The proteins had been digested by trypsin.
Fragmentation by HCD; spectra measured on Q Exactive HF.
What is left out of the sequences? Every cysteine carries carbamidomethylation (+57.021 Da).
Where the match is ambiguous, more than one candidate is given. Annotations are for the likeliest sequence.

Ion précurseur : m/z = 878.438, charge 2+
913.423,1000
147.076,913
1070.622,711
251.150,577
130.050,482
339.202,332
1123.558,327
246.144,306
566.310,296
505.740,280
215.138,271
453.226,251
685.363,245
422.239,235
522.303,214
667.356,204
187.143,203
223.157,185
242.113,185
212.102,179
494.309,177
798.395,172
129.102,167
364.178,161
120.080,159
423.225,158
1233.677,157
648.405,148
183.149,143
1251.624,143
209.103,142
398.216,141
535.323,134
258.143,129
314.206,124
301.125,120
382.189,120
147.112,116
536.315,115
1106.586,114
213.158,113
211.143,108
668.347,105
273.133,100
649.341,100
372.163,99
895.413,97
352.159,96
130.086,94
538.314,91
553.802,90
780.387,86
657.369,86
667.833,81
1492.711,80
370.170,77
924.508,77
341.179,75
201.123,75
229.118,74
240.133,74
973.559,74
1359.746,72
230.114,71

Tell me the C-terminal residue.
Glutamine, i.e. Q.

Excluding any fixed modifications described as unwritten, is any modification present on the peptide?
No.

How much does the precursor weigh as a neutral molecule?
1754.861 Da = 2 × (m/z − 1.00728).

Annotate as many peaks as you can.
147.08 y1 +Q | 246.14 y2 +V | 251.15 b2 +HL | 382.19 b3 +M | 453.23 b4 +A | 566.31 b5 +L | 667.36 b6 +T | 798.40 b7 +M | 913.42 b8 +D | 505.74 b9++ +P | 1123.56 b10 +L | 1251.62 b11 +Q | 130.05 y1-NH3 | 229.12 y2-NH3 | 364.18 b3-H2O | 649.34 b6-H2O | 780.39 b7-H2O | 895.41 b8-H2O | 667.83 b12-H2O++ | 1492.71 b14-H2O | 223.16 a2 | 538.31 a5 | 183.15 internal PL-CO | 187.14 internal LT-CO | 211.14 internal PL | 212.10 internal QT-H2O | 215.14 internal LT | 230.11 internal QT | 240.13 internal ASV-H2O | 258.14 internal ASV | 339.20 internal PLQ

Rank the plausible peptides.
HLMALTMDPLQTASVQ - 99%

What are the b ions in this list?
b2, b3, b4, b5, b6, b7, b8, b9, b10 and b11.

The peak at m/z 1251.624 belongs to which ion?
The peak at m/z 1251.624 comes from b11, that is, the first 11 residues (HLMALTMDPLQ), charge 1+.

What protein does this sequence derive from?
Adenylosuccinate lyase (Adsl, P54822), residues 310 to 325.

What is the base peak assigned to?
m/z 913.423: b8, the first 8 residues (HLMALTMD), charge 1+.